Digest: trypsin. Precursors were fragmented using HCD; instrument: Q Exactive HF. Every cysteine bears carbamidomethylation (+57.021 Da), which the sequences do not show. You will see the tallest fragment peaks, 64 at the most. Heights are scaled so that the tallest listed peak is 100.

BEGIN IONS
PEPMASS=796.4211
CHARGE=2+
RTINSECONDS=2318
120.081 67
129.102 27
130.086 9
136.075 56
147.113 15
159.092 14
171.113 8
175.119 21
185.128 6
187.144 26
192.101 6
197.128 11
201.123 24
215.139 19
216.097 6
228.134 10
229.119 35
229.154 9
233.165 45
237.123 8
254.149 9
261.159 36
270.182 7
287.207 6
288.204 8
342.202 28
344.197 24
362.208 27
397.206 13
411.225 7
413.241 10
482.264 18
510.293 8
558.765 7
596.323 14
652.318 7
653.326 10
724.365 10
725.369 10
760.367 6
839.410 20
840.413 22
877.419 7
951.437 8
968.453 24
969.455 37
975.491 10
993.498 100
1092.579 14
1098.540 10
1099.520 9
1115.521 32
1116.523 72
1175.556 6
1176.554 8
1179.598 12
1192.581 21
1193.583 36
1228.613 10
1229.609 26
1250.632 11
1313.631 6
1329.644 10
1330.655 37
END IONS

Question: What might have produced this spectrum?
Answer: DLLASVPTAAGTNFSK, very strong, 99%

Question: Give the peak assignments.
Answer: y10 at 993.50; imm(F) at 120.08; b2 at 229.12; b3 at 342.20; y1-H2O at 129.10; a2 at 201.12; b5-H2O at 482.26; y1 at 147.11; y11 at 1092.58; y12 at 1179.60; y13 at 1250.63; y10-H2O at 975.49; y6 at 653.33; y7 at 724.37; b4 at 413.24; y1-NH3 at 130.09

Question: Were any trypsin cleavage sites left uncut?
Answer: No site was missed.